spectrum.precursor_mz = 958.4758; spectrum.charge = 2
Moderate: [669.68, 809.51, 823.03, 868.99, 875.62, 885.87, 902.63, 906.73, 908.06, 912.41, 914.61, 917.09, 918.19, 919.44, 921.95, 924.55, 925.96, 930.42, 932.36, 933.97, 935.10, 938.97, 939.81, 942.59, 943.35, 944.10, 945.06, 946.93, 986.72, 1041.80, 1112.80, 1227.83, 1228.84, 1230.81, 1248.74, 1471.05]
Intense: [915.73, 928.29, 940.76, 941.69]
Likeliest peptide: GAGIFNEDAENEPVNIVK
Posterior probability: 85%
PTMs: none
Molecular formula: C83H130N22O30
Matched intensity: 25%
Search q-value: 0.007
From protein: Uncharacterized protein (SELMODRAFT_135228, D8R958)
Taxon: Selaginella moellendorffii
Neutral mass: 1914.937 Da
Cleavage: one end was not made by the enzyme
Ions assigned:
| m/z | ion |
|---|---|
| 669.68 | y6 |
| 809.51 | y14²⁺ |
| 875.62 | b9 |
| 912.41 | y8 |
| 930.42 | y17²⁺ |
| 986.72 | b10-H2O |
| 1041.80 | y9 |
| 1112.80 | y10 |
| 1227.83 | y11 |
| 1230.81 | b12-NH3 |
| 1471.05 | y13 |

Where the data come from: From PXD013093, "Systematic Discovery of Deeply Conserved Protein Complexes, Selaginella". Material from Selaginella moellendorffii was analysed. The sample: run type: fraction series; material: green tissue; extract: native protein extract, size exclusion chromatography; fraction: SEC fraction 04. Digestion was done with trypsin. Instrument = Orbitrap Fusion Lumos. Fragments were measured at unit resolution, so match them within 0.5 m/z.